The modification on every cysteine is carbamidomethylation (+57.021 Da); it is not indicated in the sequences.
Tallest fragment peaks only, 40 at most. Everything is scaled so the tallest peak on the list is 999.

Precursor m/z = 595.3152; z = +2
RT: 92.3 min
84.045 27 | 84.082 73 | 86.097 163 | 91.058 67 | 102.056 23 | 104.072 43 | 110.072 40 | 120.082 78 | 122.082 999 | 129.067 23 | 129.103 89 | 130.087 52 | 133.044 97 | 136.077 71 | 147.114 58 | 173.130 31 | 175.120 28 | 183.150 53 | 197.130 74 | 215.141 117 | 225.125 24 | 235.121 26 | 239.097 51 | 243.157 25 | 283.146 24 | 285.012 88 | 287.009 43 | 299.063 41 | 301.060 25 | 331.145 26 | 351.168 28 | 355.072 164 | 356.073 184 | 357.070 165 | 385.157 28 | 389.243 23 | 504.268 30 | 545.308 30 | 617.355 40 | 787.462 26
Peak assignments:
- y1 +K, 147.114
- y3 +LE, 389.243
- y4 +D, 504.268
- y5 +L, 617.355
- y7 +GL, 787.462
- y1-18, 129.103
- y1-17, 130.087
- b2-18, 225.125
- b3-18, 385.157
- a1, 102.056
- a2, 215.141
- immonium E-18, 84.045
- immonium K-17, 84.082
- immonium L/I, 86.097
- immonium C(cam), 133.044
Best candidate: EICGLLDLEK
Assignment confidence: secure
Modified residues: only the fixed ones
Monoisotopic mass: 1188.6060 Da
Error: +8.2 ppm
Cleavages seen: 5 of 9
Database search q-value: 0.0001
Measured neutral mass: 1188.616 Da
Stretches of unproven order: E1-C3, G4-L5, L8-E9

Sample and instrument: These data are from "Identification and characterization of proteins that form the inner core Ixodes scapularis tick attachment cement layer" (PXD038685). Species listed for the study: Ixodes scapularis and Oryctolagus cuniculus. Sample details: extract: urea protein extract, trypsin digest. Digestion protease: trypsin. MS instrument: Q Exactive HF.